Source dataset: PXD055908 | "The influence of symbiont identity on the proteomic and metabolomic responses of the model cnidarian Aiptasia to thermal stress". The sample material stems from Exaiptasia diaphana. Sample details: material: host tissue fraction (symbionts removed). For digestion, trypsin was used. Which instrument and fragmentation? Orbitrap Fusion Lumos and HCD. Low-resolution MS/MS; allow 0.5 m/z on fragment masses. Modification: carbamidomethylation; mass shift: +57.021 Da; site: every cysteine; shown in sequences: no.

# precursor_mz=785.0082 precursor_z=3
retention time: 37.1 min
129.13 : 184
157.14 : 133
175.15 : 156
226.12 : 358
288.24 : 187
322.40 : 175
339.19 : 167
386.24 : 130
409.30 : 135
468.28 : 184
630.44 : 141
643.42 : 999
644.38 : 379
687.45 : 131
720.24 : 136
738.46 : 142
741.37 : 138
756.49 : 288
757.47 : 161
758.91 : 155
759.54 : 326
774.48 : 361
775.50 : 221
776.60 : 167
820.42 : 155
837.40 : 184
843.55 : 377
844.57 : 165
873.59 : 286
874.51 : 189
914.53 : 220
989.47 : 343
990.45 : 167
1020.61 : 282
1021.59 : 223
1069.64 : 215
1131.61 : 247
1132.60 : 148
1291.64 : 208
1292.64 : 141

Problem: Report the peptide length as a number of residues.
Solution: 21 residues long.

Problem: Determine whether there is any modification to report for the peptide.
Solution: Yes, this peptide has oxidation on M1.

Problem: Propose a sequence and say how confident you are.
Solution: M[+15.9949]NFGGSQVPQCGCASLPENQR 0.99

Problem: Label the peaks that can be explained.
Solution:
y1 175.15
y5 643.42
y5++ 322.40
y6 756.49
y7 843.55
y8 914.53
y10 1131.61
y11 1291.64
y13++ 758.91
b3 409.30
b8 837.40
y1-H2O 157.14
b8-NH3 820.42
b13++ or b7-H2O 720.24
b7 or y6-H2O 738.46
y5 13C 644.38
y6 13C 757.47
y7 13C 844.57
y10 13C 1132.60
y11 13C 1292.64

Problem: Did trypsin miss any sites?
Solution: No site was missed.

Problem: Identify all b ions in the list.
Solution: b3 and b8.